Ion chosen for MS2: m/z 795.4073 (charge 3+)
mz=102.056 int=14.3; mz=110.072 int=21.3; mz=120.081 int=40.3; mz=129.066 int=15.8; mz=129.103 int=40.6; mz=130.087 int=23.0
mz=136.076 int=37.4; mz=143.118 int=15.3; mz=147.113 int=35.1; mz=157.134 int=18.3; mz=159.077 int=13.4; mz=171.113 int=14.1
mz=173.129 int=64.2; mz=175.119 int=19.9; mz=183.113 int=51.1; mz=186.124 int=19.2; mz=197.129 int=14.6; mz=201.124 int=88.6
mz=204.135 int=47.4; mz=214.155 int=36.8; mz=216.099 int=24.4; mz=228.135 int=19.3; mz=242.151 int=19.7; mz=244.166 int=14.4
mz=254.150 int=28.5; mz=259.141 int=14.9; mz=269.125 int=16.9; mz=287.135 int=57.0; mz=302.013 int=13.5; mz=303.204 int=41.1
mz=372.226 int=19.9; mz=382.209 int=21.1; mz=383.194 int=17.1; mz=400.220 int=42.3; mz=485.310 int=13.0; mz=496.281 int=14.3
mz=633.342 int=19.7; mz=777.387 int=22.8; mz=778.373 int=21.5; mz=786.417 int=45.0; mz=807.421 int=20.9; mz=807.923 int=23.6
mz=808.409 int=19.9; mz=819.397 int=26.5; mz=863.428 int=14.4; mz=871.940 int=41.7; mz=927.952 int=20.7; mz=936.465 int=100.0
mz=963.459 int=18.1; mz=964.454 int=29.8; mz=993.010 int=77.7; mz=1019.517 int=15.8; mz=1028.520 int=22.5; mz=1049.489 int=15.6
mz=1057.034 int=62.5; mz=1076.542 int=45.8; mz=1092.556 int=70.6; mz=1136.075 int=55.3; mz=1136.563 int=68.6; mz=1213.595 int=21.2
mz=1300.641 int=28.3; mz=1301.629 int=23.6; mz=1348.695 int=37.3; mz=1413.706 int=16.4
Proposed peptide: ISAGAIEESILSHGTVADC(+57.02)AVVGK
Estimated confidence: very high
Mods: carbamidomethylation on C19 | Elemental formula: C101H170N28O36S | Calculated mass: 2383.2053 Da | Intensity explained: 71% | Cleavages seen: 18 of 23 | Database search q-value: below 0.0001 | Protein: Acyl-CoA synthetase short-chain family member 3, mitochondrial (ACSS3, Q9H6R3) | Protein positions: 566-589 | Protein's organism: Homo sapiens | Precursor neutral mass: 2383.200 Da | Order taken from the database: S9-I10, T15-V16, A17-D18, C19-V21
Annotation:
102.056,immonium E
110.072,immonium H
129.066,internal AG
129.103,y1-H2O
130.087,y1-NH3
143.118,internal VA-CO
147.113,y1
159.077,internal SA
171.113,internal VA
173.129,a2
183.113,b2-H2O
186.124,y2-H2O
201.124,b2
204.135,y2
216.099,internal SAG
242.151,internal GAI
244.166,a3
254.150,b3-H2O
287.135,internal SAGA
303.204,y3
372.226,a5
382.209,b5-H2O
400.220,b5
633.342,y6
807.421,y16^2+
807.923,y16^2+ M+1
819.397,y8
863.428,y17-NH3^2+
871.940,y17^2+
927.952,y18-NH3^2+
936.465,y18^2+
993.010,y19^2+
1019.517,y10
1028.520,y20^2+
1057.034,y21^2+
1076.542,y11
1092.556,y22^2+
1136.075,y23^2+
1213.595,y12
1300.641,y13
1413.706,y14

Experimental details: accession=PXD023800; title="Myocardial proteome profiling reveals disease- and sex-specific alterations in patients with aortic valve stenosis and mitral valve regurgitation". The sample was sourced from Homo sapiens. Experimental condition: run type: pooled QC; method: Q Exactive HF-X, label-free data-dependent acquisition, unfractionated. enzyme=trypsin. The method of fragmentation was HCD.